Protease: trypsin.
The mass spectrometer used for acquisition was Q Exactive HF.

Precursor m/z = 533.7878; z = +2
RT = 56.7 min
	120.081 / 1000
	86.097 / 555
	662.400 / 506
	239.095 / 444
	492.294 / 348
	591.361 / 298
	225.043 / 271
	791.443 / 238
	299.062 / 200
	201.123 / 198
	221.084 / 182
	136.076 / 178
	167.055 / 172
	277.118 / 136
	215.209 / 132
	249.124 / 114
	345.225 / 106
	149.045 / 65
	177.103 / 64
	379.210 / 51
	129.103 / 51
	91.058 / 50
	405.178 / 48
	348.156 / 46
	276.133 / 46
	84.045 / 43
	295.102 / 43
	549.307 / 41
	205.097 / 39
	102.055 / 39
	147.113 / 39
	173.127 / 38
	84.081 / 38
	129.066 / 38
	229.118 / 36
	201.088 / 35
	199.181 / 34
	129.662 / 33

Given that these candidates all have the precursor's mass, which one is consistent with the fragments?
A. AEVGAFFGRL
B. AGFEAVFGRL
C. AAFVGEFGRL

B
In terms of matched b and y ions, the counts are 3 for A, 8 for B and 2 for C.

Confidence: almost certain, 99%
Peak annotations: 345.225 = y3; 492.294 = y4; 591.361 = y5; 662.400 = y6; 791.443 = y7; 129.066 = b2; 276.133 = b3; 405.178 = b4; 177.103 = int. GF-CO; 201.088 = int. EA; 205.097 = int. GF; 249.124 = int. FE-CO; 277.118 = int. FE; 348.156 = int. FEA; 84.045 = immonium E-H2O; 86.097 = immonium L/I; 102.055 = immonium E; 120.081 = immonium F